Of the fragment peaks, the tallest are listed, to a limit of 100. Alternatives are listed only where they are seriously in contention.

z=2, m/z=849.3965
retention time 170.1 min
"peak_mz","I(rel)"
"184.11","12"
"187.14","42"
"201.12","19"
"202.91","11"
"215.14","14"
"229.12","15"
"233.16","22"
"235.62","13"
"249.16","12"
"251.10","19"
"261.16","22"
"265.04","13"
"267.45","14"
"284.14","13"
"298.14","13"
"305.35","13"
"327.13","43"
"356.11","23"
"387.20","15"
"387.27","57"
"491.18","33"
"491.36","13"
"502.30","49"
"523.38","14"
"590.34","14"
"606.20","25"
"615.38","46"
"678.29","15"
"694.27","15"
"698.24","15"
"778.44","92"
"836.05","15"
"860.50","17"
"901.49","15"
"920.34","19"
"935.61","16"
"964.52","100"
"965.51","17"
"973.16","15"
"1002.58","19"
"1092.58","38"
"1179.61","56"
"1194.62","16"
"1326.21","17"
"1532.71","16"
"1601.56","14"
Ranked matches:
* [Gln->pyro-Glu]-QEDYSQWYIDLVR	0.99
Molecular formula: C78H108N18O25; Neutral mass: 1696.778 Da; Order taken from the database: Q1-D3, L11-R13
Labelled peaks: [(387.27, "y3+"), (502.30, "y4+"), (615.38, "y5+"), (778.44, "y6+"), (964.52, "y7+"), (1092.58, "y8+"), (1179.61, "y9+"), (356.11, "b3+"), (606.20, "b5+"), (920.34, "b7+"), (201.12, "internal ID-CO"), (229.12, "internal ID"), (251.10, "internal YS")]

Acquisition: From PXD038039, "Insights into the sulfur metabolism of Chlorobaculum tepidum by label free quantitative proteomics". The material is from Chlorobaculum tepidum TLS. Sample details: material: whole cell lysate; time: 20 hours post incubation. Protein digestion was performed with trypsin. Fragmented by HCD.